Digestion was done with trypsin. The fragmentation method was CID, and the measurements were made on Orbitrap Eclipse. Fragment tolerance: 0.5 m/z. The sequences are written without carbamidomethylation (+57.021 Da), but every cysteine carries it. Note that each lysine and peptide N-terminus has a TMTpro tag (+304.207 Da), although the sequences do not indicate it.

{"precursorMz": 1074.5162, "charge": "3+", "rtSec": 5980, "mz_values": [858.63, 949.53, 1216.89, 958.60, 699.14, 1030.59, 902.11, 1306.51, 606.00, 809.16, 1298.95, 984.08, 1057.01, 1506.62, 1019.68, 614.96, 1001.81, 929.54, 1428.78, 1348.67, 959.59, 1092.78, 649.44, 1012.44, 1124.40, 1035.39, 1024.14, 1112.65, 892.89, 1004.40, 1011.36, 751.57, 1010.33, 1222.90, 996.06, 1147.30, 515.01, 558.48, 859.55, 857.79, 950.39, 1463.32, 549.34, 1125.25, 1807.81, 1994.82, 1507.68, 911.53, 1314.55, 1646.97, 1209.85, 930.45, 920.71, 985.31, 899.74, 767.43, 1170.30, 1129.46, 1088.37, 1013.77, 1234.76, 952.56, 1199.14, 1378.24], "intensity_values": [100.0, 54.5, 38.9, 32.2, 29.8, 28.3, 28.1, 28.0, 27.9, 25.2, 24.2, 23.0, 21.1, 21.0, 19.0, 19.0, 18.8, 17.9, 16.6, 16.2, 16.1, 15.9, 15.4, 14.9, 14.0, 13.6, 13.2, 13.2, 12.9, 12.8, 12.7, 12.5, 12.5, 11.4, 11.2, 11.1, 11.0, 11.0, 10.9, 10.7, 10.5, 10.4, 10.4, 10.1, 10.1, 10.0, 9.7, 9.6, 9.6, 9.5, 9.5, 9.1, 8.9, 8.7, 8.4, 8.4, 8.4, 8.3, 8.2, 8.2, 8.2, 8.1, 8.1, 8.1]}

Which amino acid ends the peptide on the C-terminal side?
It is phenylalanine (F).

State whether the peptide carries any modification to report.
Negative.

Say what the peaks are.
858.63,b13^2
949.53,b15-H2O^2
1216.89,b20^2
958.60,b15^2
902.11,b14^2
1306.51,y11
809.16,b12^2
1506.62,y13
614.96,b8^2
1428.78,b23^2
1348.67,b22^2
649.44,b3
1124.40,b18^2
751.57,b11^2
515.01,b6^2
558.48,b7^2
1463.32,b24-H2O^2
1807.81,y16
1507.68,y13 isotope

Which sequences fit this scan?
1. ASWHELSISVSDVSLSDEGQYTCSLF	0.99